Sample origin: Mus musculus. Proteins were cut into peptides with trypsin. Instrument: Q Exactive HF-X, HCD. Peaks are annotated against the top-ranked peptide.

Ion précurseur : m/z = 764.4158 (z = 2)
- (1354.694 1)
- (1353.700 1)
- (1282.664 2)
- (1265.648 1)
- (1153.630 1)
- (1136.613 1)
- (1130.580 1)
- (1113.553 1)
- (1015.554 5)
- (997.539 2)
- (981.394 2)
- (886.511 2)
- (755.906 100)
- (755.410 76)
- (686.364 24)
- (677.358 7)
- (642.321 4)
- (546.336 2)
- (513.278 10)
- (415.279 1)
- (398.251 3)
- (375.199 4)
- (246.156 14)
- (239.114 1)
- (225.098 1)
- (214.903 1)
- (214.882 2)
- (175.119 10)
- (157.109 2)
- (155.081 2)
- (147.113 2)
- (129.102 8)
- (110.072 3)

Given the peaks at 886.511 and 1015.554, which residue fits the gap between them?
The step is 129.043; glutamate (E) has residue mass 129.043 and matches it.

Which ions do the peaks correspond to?
175.119 is y1 +R | 246.156 is y2 +A | 375.199 is y3 +E | 886.511 is y7 | 1015.554 is y8 +E | 1130.580 is y9 +D | 398.251 is b3 +QLR | 513.278 is b4 +D | 642.321 is b5 +E | 755.410 is b6 +L | 1153.630 is b9 +RLE | 1282.664 is b10 +E | 1353.700 is b11 +A | 677.358 is b11++ | 157.109 is y1-H2O | 997.539 is y8-H2O | 1113.553 is y9-NH3 | 1136.613 is b9-NH3 | 1265.648 is b10-NH3 | 755.906 is precursor-NH3++ | 1354.694 is b11 isotope

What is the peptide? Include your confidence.
  QLRDELRLEEAR [99%]